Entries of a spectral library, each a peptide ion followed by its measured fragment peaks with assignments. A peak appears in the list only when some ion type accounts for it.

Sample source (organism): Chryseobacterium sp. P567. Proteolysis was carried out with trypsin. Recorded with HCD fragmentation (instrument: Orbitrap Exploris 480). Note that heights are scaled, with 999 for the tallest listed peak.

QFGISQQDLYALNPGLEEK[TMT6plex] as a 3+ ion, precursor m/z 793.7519
120.080	125	Imm-F
136.075	814	Imm-Y
155.081	330	internal PG
212.103	86	internal NP
216.097	81	internal SQ
228.134	76	internal LN
230.170	605	whole tag
244.093	72	internal QD
248.139	85	a2
268.165	121	internal PGL
333.155	95	b3
358.265	103	y1-18
376.275	784	y1
397.207	80	internal PGLE
429.212	72	b4-17
451.263	463	y6(2+)
459.183	119	internal SQQD
487.307	101	y2-18
505.318	516	y2
616.350	139	y3-18
634.360	608	y3
747.444	291	y4
804.464	412	y5
886.404	117	b8-18
887.393	99	b8-17
901.517	999	y6
904.415	196	b8
999.484	89	b9-18
1015.560	124	y7
1017.495	180	b9
Probability: 0.99

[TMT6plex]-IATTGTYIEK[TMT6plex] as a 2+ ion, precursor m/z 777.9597
136.075	50	Imm-Y
230.170	999	whole tag
315.259	178	a1
343.254	235	b1
376.275	344	y1
414.291	144	b2
505.318	124	y2
515.339	73	b3
616.386	41	b4
618.401	64	y3
774.453	45	b6
939.526	86	y6
Probability: 0.99

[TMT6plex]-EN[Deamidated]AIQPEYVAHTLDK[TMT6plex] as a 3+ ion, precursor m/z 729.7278
110.071	608	Imm-H
136.076	377	Imm-Y
181.108	48	internal AH-28
199.108	92	internal PE-28
209.103	100	internal AH
215.139	31	internal TL
227.103	297	internal PE
230.170	311	whole tag
235.144	28	internal YV-28
239.114	75	internal HT
263.139	34	internal YV
359.214	40	b1
376.276	511	y1
390.167	169	internal PEY
412.745	188	y5-18(2+)
421.750	124	y5(2+)
448.264	75	y6-18(2+)
457.268	29	y6(2+)
474.240	170	b2
489.234	35	internal PEYV
491.303	249	y2
545.277	339	b3
604.387	391	y3
630.366	61	a4
658.360	485	b4
687.428	64	y4-18
701.376	48	y10(2+)
705.434	584	y4
723.724	80	precursor-18(3+)
758.426	88	a5
783.394	34	b12-18(2+)
786.419	999	b5
824.482	60	y5-18
842.493	287	y5
895.520	41	y6-18
913.530	255	y6
984.520	29	a7
1012.506	297	b7
1147.580	47	a8
1175.571	169	b8
1274.649	95	b9
1345.682	107	b10
1401.758	48	y10
Probability: 0.99